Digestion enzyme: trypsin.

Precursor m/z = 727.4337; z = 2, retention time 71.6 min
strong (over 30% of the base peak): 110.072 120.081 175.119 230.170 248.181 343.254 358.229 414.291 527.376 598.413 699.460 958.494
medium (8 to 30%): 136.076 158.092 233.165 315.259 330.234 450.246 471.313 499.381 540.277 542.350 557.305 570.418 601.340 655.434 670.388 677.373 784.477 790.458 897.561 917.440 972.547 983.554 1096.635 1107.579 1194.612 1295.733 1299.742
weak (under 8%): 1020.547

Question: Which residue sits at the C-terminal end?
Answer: R = arginine.

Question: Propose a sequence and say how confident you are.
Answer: [TMT6plex]-QIALELPLGDR, near certain

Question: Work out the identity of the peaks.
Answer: y1 = 175.12 | y5 = 557.31 | y6 = 670.39 | y9 = 983.55 | y10 = 1096.64 | b1 = 358.23 | b2 = 471.31 | b3 = 542.35 | b4 = 655.43 | b5 = 784.48 | b6 = 897.56 | y1-NH3 = 158.09 | y5-NH3 = 540.28 | a1 = 330.23 | cleaved tag = 230.17

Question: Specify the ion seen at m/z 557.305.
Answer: The peak at m/z 557.305 is the ion y5, which here means the last 5 residues (PLGDR), charge 1+.

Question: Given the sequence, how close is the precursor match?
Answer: The calculated m/z is 727.4324, so the error is +1.7 ppm.